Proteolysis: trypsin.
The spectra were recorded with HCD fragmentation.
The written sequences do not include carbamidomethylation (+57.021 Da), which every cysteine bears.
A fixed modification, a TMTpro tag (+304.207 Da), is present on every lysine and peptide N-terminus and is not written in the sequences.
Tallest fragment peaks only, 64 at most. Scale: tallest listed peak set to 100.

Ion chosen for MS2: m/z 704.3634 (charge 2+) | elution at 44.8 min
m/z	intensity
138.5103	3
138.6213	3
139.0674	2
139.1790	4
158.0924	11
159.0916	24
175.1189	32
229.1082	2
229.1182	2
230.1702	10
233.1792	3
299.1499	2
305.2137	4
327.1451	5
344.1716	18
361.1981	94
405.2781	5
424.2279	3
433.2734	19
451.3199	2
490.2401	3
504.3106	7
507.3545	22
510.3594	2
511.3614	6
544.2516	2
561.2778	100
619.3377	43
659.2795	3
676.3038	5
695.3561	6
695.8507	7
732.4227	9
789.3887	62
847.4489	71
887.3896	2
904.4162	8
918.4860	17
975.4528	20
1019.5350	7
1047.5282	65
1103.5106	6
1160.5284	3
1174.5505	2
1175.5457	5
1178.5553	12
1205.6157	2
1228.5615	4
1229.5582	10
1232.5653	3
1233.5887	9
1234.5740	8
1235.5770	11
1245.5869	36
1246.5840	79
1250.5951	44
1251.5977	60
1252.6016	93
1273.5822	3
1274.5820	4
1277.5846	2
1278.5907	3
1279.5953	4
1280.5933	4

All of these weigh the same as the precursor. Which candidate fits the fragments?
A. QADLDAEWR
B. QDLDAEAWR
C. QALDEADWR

A, that is, QADLDAEWR.

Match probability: 99%
Peak identities:
y1-NH3: 158.0924
immonium W: 159.0916
y1: 175.1189
DL internal: 229.1182
intact tag: 305.2137
y2-NH3: 344.1716
y2: 361.1981
a1: 405.2781
b1: 433.2734
y3: 490.2401
b2: 504.3106
y4-NH3: 544.2516
y4: 561.2778
b3: 619.3377
y5-NH3: 659.2795
y5: 676.3038
prec-H2O²⁺: 695.3561
prec-NH3²⁺: 695.8507
b4: 732.4227
y6: 789.3887
b5: 847.4489
y7-NH3: 887.3896
y7: 904.4162
b6: 918.4860
y8: 975.4528
a7: 1019.5350
b7: 1047.5282